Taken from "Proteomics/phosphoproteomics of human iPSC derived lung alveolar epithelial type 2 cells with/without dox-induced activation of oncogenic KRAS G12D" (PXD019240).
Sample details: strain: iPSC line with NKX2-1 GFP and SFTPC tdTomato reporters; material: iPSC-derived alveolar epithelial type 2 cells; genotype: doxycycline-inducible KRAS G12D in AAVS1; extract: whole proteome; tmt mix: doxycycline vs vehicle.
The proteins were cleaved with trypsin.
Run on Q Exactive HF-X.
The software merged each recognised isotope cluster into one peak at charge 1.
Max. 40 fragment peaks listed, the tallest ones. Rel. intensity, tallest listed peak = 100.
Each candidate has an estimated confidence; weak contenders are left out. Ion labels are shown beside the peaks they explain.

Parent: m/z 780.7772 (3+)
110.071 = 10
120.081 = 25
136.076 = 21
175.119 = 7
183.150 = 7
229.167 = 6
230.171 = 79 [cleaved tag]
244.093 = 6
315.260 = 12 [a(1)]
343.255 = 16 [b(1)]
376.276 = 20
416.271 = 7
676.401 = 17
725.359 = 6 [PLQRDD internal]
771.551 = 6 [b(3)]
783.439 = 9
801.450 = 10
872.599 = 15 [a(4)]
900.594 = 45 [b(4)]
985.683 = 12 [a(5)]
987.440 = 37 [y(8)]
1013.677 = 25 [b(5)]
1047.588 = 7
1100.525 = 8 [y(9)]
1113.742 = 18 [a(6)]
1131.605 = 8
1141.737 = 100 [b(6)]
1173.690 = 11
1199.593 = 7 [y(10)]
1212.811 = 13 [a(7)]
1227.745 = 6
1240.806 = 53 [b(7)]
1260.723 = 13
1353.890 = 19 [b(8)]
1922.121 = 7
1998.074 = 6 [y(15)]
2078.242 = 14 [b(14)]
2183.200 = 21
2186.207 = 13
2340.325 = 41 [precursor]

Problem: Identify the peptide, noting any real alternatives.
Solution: (tmt)-IAK(tmt)EIQVIPLQRDDED
Posterior probability: 99%

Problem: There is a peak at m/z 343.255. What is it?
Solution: That's b(1) at m/z 343.255, in other words the first residue (I), charge 1+.

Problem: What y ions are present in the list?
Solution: y8, y9, y10 and y15.

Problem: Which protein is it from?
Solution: Inositol monophosphatase 1 (IMPA1, P29218), residues 262 to 277.

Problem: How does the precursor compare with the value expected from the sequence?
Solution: The m/z calculates to 780.7773, so the error is -0.2 ppm.